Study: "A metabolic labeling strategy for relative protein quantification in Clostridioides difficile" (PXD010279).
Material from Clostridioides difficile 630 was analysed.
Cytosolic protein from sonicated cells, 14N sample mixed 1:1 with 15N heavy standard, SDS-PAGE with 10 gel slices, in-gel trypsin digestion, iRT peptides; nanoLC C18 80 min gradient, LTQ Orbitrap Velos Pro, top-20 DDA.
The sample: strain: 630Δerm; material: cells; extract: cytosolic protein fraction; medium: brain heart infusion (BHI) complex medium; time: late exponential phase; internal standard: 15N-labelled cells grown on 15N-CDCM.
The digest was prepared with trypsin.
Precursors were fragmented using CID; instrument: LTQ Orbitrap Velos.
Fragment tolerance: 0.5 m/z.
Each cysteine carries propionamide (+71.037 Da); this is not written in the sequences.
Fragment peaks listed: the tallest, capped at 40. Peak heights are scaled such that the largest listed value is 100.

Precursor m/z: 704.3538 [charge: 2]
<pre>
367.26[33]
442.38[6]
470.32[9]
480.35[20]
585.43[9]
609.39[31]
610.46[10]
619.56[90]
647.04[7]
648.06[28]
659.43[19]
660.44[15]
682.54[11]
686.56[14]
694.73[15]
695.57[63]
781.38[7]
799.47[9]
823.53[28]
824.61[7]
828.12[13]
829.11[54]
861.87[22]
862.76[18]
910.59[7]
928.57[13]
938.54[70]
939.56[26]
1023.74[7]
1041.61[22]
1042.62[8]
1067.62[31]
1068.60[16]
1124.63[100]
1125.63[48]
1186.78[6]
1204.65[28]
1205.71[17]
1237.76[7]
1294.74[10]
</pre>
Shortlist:
1. LGLGEDDVELYGK (prob. 0.99)
Formula: C62H98N14O23
Calculated mass: 1406.6929 Da
Error: +0.1 ppm
Share of listed intensity explained: 80%
Cleavages seen: 10 of 12
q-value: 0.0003
Neutral mass: 1406.693 Da
Residues whose order the peaks leave open: D7-V8, G12-K13
Peak annotations: y3 (367.26), a5 (442.38), b5 (470.32), y4 (480.35), b6 (585.43), y5 (609.39), y5 M+1 (610.46), y11++ (619.56), y12++ (648.06), parent-H2O++ (695.57), b8-H2O (781.38), b8 (799.47), y7 (823.53), y7 M+1 (824.61), b9-H2O (910.59), b9 (928.57), y8 (938.54), y8 M+1 (939.56), b10-H2O (1023.74), b10 (1041.61), b10 M+1 (1042.62), y9 (1067.62), y9 M+1 (1068.60), y10 (1124.63), y10 M+1 (1125.63), b11-H2O (1186.78), b11 (1204.65), b11 M+1 (1205.71), y11 (1237.76), y12 (1294.74)